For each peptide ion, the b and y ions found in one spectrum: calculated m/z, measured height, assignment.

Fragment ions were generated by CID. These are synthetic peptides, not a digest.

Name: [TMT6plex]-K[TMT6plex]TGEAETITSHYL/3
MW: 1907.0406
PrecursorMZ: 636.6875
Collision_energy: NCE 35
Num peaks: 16
295.165 8 y2
432.224 8 y3
437.774 7 b4 2+
473.292 4 b5 2+
517.761 7 y9 2+
519.256 3 y4
537.813 23 b6 2+
587.428 15 b1
588.337 32 b7 2+
620.304 11 y5
644.879 27 b8 2+
695.403 34 b9 2+
738.919 100 b10 2+
807.449 34 b11 2+
834.436 1 y7
874.540 1 b4

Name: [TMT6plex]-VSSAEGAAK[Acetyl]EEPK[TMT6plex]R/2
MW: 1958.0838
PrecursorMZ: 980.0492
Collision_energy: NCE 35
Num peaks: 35
329.239 13 b1
416.271 9 b2
503.303 14 b3
532.377 2 y2
564.832 1 y7 2+
574.340 17 b4
600.351 1 y8 2+
601.317 3 b10 2+
628.862 10 y9 2+
629.430 84 y3
665.838 3 b11 2+
693.383 5 y10 2+
703.382 43 b5
714.364 2 b12 2+
728.901 2 y11 2+
758.472 35 y4
760.404 26 b6
772.418 6 y12 2+
815.934 4 y13 2+
831.441 22 b7
887.515 17 y5
892.993 9 b13 2+
902.478 100 b8
1057.620 15 y6
1072.584 16 b9
1128.657 13 y7
1199.695 5 y8
1201.626 29 b10
1256.716 23 y9
1330.669 23 b11
1385.759 5 y10
1456.796 3 y11
1543.828 3 y12
1630.860 7 y13
1784.979 4 b13

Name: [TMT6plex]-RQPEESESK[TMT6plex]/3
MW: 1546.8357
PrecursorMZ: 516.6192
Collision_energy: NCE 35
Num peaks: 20
193.639 4 b1 2+
232.158 2 y2 2+
257.669 2 b2 2+
306.195 5 b3 2+
370.716 49 b4 2+
376.276 47 y1
386.271 14 b1
435.238 79 b5 2+
463.308 100 y2
469.237 5 y6 2+
478.754 18 b6 2+
543.275 54 b7 2+
586.791 12 b8 2+
592.350 28 y3
679.382 60 y4
740.425 7 b4
808.425 32 y5
869.468 5 b5
1034.520 12 y7
1162.579 2 y8

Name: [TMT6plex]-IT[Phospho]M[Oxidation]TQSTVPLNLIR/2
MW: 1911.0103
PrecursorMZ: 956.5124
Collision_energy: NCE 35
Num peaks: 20
343.254 5 b1
401.287 2 y3
515.330 3 y4
524.268 6 b2
628.414 2 y5
671.304 2 b3
725.467 50 y6
772.351 2 b4
785.389 3 y13 2+
824.535 16 y7
900.410 10 b5
925.583 100 y8
987.442 1 b6
1012.615 11 y9
1088.490 1 b7
1140.674 7 y10
1187.558 4 b8
1241.721 10 y11
1388.757 20 y12
1737.906 3 b13

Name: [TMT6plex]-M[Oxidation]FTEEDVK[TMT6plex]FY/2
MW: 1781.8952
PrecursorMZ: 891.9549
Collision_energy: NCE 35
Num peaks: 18
377.206 8 b1
524.274 4 b2
625.322 4 b3
630.321 1 y8 2+
686.407 23 y3
703.856 6 y9 2+
727.884 53 b8 2+
754.364 11 b4
785.476 100 y4
801.418 61 b9 2+
883.407 15 b5
900.503 19 y5
998.434 58 b6
1029.545 23 y6
1097.502 11 b7
1158.588 14 y7
1259.636 17 y8
1406.704 22 y9

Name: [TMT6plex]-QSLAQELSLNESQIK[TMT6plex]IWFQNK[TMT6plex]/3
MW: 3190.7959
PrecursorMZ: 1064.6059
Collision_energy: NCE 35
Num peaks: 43
358.229 11 b1
376.276 37 y1
445.261 16 b2
490.319 21 y2
558.345 21 b3
618.377 8 y3
629.382 26 b4
711.437 18 y7 2+
757.441 18 b5
765.446 53 y4
767.979 16 y8 2+
832.008 21 y9 2+
875.524 29 y10 2+
886.483 55 b6
940.046 11 y11 2+
951.525 68 y5
997.067 45 y12 2+
999.567 100 b7
1053.609 8 y13 2+
1086.599 11 b8
1097.125 39 y14 2+
1121.146 32 b16 2+
1153.667 24 y15 2+
1199.683 13 b9
1214.186 16 b17 2+
1218.189 18 y16 2+
1282.218 18 y17 2+
1287.720 24 b18 2+
1313.726 13 b10
1317.736 45 y18 2+
1351.750 29 b19 2+
1374.278 18 y19 2+
1408.771 37 b20 2+
1417.794 71 y20 2+
1421.867 21 y7
1442.769 13 b11
1529.801 11 b12
1534.951 5 y8
1657.859 13 b13
1750.042 5 y10
1770.943 16 b14
1879.084 5 y11
1993.127 3 y12

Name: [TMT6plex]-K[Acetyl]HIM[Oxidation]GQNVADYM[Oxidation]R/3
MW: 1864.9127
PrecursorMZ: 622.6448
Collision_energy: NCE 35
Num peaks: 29
269.171 14 b2 2+
300.626 1 y4 2+
322.154 2 y2
325.713 33 b3 2+
399.231 57 b4 2+
400.276 27 b1
485.218 44 y3
535.240 5 y9 2+
537.335 72 b2
548.792 46 b7 2+
598.326 36 b8 2+
600.245 27 y4
608.758 9 y10 2+
633.845 29 b9 2+
650.419 36 b3
665.300 12 y11 2+
671.282 100 y5
691.358 83 b10 2+
733.829 6 y12 2+
770.350 28 y6
772.890 7 b11 2+
797.454 11 b4
846.408 4 b12 2+
854.476 6 b5
884.393 36 y7
982.534 4 b6
1012.452 3 y8
1069.473 24 y9
1216.509 4 y10

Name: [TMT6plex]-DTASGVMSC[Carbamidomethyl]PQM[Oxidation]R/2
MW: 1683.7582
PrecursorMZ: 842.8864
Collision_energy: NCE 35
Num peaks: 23
345.197 67 b1
446.245 31 b2
450.213 2 y3
512.722 5 y8 2+
517.282 43 b3
547.266 21 y4
604.314 36 b4
661.335 40 b5
670.791 5 y12 2+
707.296 17 y5
760.404 100 b6
794.328 24 y6
891.444 76 b7
925.369 43 y7
978.476 40 b8
1024.437 12 y8
1081.459 24 y9
1138.507 86 b9
1168.491 29 y10
1239.528 14 y11
1340.576 38 y12
1363.618 19 b11
1510.654 12 b12

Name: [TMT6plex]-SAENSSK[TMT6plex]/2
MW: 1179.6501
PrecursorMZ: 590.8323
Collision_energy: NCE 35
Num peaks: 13
317.202 38 b1
332.695 2 y4 2+
376.276 36 y1
388.239 30 b2
463.308 35 y2
517.282 91 b3
550.340 46 y3
631.325 35 b4
664.383 100 y4
718.357 27 b5
793.425 37 y5
805.389 23 b6
864.462 52 y6

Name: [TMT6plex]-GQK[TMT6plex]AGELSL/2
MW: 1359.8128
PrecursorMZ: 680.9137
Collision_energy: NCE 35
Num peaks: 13
287.192 2 b1
415.250 3 b2
422.276 12 b4 2+
450.787 9 b5 2+
515.308 100 b6 2+
571.850 58 b7 2+
615.366 82 b8 2+
772.508 4 b3
843.545 3 b4
900.567 2 b5
946.577 5 y7
1029.609 4 b6
1074.636 2 y8

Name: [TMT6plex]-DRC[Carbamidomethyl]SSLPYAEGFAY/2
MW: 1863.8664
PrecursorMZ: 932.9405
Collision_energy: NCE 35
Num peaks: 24
345.197 4 b1
501.298 2 b2
523.269 8 b7 2+
586.251 1 y5
604.800 12 b8 2+
640.319 25 b9 2+
657.288 1 y6
704.840 34 b10 2+
733.351 78 b11 2+
748.361 2 b4
806.885 100 b12 2+
820.351 2 y7
835.393 6 b5
842.404 79 b13 2+
917.404 7 y8
948.477 43 b6
1030.488 2 y9
1045.530 2 b7
1208.593 11 b8
1279.630 12 b9
1408.673 7 b10
1465.694 6 b11
1520.684 7 y13
1612.763 2 b12

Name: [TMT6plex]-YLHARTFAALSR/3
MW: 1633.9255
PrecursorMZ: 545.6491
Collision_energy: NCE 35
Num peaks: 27
175.119 16 y1
188.121 2 y3 2+
262.151 3 y2
322.192 27 b3 2+
332.692 2 y6 2+
357.710 11 b4 2+
375.235 7 y3
383.216 2 y7 2+
393.234 13 b1
435.761 45 b5 2+
446.272 19 y4
461.267 10 y8 2+
486.285 8 b6 2+
496.785 12 y9 2+
506.318 74 b2
517.309 43 y5
559.819 14 b7 2+
565.315 78 y10 2+
595.338 21 b8 2+
621.857 37 y11 2+
630.856 100 b9 2+
643.377 26 b3
664.378 25 y6
687.398 77 b10 2+
714.414 6 b4
730.914 60 b11 2+
765.425 42 y7